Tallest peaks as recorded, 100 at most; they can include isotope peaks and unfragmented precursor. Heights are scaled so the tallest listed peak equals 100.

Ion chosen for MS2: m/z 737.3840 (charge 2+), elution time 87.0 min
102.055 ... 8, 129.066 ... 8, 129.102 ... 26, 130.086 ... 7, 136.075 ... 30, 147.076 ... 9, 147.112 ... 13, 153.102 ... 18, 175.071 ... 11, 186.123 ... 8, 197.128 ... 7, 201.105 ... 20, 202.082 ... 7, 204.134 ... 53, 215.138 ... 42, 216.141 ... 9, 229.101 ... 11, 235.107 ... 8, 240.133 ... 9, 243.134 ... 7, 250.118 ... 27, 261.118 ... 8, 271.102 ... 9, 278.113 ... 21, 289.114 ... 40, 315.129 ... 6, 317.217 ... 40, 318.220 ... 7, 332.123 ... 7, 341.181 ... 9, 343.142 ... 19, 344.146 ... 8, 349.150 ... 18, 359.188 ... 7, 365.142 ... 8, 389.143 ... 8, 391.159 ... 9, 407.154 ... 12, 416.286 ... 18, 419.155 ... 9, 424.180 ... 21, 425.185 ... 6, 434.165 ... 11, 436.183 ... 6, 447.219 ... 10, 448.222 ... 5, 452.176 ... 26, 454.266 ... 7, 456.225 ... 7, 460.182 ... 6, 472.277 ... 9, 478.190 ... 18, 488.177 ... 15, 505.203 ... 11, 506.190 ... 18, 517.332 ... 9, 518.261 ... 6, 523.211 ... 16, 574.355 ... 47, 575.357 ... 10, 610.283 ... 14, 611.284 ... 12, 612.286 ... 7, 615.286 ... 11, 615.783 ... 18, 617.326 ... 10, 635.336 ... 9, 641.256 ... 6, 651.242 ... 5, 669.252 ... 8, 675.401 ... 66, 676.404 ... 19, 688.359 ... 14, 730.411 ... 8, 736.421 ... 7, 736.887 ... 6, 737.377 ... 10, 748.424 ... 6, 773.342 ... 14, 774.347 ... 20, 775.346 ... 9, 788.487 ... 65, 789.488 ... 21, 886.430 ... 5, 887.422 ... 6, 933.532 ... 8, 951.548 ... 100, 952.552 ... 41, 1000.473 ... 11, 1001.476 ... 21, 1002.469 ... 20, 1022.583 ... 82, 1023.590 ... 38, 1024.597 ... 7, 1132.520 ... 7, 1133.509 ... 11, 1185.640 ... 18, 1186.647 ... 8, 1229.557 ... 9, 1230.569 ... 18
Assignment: SSNYAYLTGTVIGK 0.99
Mods: none
Formula: C66H104N16O22
Explained intensity: 67%
Bond coverage: 12 of 13
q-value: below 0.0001
Organism: Bacillus atrophaeus
Interpreted peaks: y1-H2O at 129.102 | y1-NH3 at 130.086 | imm(Y) at 136.075 | a2 at 147.076 | y1 at 147.112 | b2 at 175.071 | y2-H2O at 186.123 | internal LT-H2O at 197.128 | internal SN at 202.082 | y2 at 204.134 | internal LT at 215.138 | internal LT isotope at 216.141 | internal YA at 235.107 | internal NY-CO at 250.118 | a3 at 261.118 | b3-H2O at 271.102 | internal NY at 278.113 | b3 at 289.114 | y3 at 317.217 | y3 isotope at 318.220 | internal NYA at 349.150 | internal TGTV at 359.188 | internal SNY at 365.142 | y4 at 416.286 | a4 at 424.180 | a4 isotope at 425.185 | b4-H2O at 434.165 | internal SNYA at 436.183 | b4 at 452.176 | b5-H2O at 505.203 | b5-NH3 at 506.190 | y5 at 517.332 | b5 at 523.211 | y6 at 574.355 | y6 isotope at 575.357 | b6-NH3 at 669.252 | y7 at 675.401 | y7 isotope at 676.404 | precursor^2 at 737.377 | y8 at 788.487 | y8 isotope at 789.488 | y9-H2O at 933.532 | y9 at 951.548 | y9 isotope at 952.552 | y10 at 1022.583 | y10 isotope at 1023.590 | y10 2nd isotope at 1024.597 | y11 at 1185.640 | y11 isotope at 1186.647
Apparently also in the isolation window: EIPMNLYYGNEK/2 at m/z 735.85, with b2 at 243.134 | y4 at 447.219 | y5 at 610.283 | y6 at 773.342 | y7 at 886.430 | y8 at 1000.473

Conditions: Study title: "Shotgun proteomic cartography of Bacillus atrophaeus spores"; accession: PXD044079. Organism: Bacillus atrophaeus ATCC 9372. The sample: strain: ATCC 9372; material: spores; extract: SDS-PAGE single band, trypsin digest. Digestion: trypsin. The spectra were recorded on Q Exactive HF.